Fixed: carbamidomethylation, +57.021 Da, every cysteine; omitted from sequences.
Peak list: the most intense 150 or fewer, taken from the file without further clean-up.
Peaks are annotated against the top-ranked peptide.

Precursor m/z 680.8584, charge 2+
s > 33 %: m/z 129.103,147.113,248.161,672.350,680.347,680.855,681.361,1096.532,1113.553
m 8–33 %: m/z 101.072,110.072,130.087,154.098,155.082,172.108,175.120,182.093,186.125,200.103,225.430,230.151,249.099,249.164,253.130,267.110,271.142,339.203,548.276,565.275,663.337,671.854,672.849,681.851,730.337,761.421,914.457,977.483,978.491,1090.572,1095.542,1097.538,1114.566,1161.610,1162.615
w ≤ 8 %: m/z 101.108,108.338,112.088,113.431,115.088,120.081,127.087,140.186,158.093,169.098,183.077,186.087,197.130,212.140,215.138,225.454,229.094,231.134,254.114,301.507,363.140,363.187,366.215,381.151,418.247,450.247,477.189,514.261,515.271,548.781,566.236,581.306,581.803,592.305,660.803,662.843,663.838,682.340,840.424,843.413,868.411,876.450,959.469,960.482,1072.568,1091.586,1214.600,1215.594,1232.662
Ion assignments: {"147.11": "y1 +K", "248.16": "y2 +T", "363.19": "y3 +D", "761.42": "y6 +REL", "876.45": "y7 +D", "977.48": "y8 +T", "1090.57": "y9 +L", "1161.61": "y10 +A", "581.31": "y10++", "1232.66": "y11 +A", "200.10": "b2 +QA", "271.14": "b3 +A", "1113.55": "b10", "1214.60": "b11 +T", "129.10": "y1-H2O", "130.09": "y1-NH3", "230.15": "y2-H2O", "231.13": "y2-NH3", "959.47": "y8-H2O", "1072.57": "y9-H2O", "182.09": "b2-H2O", "183.08": "b2-NH3", "253.13": "b3-H2O", "254.11": "b3-NH3", "366.22": "b4-H2O", "868.41": "b8-NH3", "1095.54": "b10-H2O", "1096.53": "b10-NH3", "548.28": "b10-H2O++", "101.07": "a1", "172.11": "a2", "671.85": "precursor-H2O++", "672.35": "precursor-NH3++", "680.86": "precursor++", "197.13": "int LT-H2O", "215.14": "int LT", "514.26": "int DREL", "101.11": "K immonium", "112.09": "R-NH3 immonium", "249.16": "y2 13C", "548.78": "b10-H2O++ 13C", "581.80": "y10++ 13C", "672.85": "precursor-NH3++ 13C", "681.36": "precursor++ 13C", "978.49": "y8 13C", "1097.54": "b10-NH3 13C", "1114.57": "b10 13C", "1162.62": "y10 13C", "1215.59": "b11 13C"}
Best hit: QAALTDRELDTK, probability 0.99
Modified residues: none | Error: +2.1 ppm | Matched intensity: 71% | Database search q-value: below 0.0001 | Neutral mass: 1359.702 Da | Stretches of unproven order: R7-L9

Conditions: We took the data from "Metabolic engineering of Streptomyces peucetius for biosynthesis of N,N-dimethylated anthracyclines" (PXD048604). The sample was obtained from Streptomyces peucetius subsp. caesius. The industrial Streptomyces peucetius strain G001 was engineered with aclarubicin and rhodomycin pathway genes and a dnrS deletion to produce N,N-dimethylated anthracyclines. Label-free quantitative proteomics of the engineered strain MAG304, grown in E1 medium and harvested after 2, 3 or 4 days, was used to check whether the P450 DoxA is abundant enough. Cleavage enzyme: trypsin. For these measurements the instrument was Q Exactive HF and fragmentation was done by HCD.